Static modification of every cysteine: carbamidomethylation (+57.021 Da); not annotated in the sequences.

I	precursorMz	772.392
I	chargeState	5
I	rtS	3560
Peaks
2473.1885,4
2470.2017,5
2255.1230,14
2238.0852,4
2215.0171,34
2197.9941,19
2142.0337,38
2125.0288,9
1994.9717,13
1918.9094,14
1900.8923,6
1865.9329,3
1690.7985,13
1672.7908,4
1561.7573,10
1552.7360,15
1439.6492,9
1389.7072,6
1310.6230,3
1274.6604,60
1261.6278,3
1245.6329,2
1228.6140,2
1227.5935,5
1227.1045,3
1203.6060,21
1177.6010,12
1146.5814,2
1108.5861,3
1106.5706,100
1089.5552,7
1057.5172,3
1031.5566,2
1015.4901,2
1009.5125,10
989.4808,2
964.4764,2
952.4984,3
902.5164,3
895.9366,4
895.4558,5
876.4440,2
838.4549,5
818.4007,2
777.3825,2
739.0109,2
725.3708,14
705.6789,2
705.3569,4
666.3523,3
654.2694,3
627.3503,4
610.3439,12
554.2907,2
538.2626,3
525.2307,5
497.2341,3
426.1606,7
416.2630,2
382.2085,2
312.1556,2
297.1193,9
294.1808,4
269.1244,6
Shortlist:
1. TLAHDKPTTSEEEIKANEFIESLPAPGNIDGHQIR (prob. 0.99)
Calculated mass: 3856.9232 Da | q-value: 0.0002 | Protein match: Ankyrin repeats (Many copies) family protein (FOB64_001017, A0A8H6C3W7) | Measured neutral mass: 3856.924 Da | Residues the ladder does not order: T1-D5, T8-E12, E13-I14, E21-L23, G31-H32, Q33-I34
Matched peaks:
int(PGN)	269.12
b_7^2	382.21
y_3	416.26
int(PGNID)	497.23
b_5	538.26
y_5	610.34
b_6	666.35
y_6	725.37
y_7	838.45
b_16^2	876.44
y_8	952.50
b_18-NH3^2	989.48
y_9	1009.51
y_20^2	1089.56
y_10	1106.57
y_11	1177.60
b_22-H2O^2	1227.10
b_22-NH3^2	1227.59
b_34^3	1228.61
y_12	1274.66
b_12	1310.62
b_14	1552.74
b_17	1865.93
b_18	1994.97
b_19-NH3	2125.03
b_19	2142.03
b_20-NH3	2238.09
b_20	2255.12

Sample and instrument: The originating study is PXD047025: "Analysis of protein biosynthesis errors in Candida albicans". The sample was taken from Candida albicans. Glass-bead lysis, then 12% SDS-PAGE with 8 gel fractions per lane and in-gel tryptic digestion. C18 nanoLC with a 92 min gradient on a Q Exactive, DDA top-10 HCD. Reinjections used exclusion lists of the most abundant peptides. Sample conditions: strain: T0; genotype: wild type; material: cells; medium: YPD; time: exponential phase (OD 1.0-1.5). The protein sample was treated with trypsin for digestion. For these measurements the instrument was Q Exactive.